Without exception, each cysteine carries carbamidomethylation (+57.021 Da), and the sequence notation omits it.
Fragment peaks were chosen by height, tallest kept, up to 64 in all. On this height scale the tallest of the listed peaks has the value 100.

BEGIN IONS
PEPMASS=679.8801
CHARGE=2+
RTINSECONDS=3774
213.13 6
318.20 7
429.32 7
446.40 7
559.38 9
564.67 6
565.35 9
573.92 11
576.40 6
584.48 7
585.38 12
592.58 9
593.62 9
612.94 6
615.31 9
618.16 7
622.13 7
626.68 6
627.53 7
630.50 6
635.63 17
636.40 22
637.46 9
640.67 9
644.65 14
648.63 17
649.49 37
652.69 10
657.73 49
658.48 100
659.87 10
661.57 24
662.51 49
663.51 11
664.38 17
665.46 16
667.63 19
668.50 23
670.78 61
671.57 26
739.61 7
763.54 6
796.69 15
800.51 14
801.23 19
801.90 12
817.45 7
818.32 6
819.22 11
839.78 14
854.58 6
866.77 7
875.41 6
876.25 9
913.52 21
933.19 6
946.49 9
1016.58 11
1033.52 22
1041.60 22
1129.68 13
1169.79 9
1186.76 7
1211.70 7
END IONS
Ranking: unidentified

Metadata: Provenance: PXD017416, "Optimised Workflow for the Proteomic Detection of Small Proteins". Biological source: Bacillus subtilis subsp. subtilis str. 168. Proteins were subjected to digestion with trypsin. Note that fragmentation was by CID. Fragment tolerance: 0.5 m/z.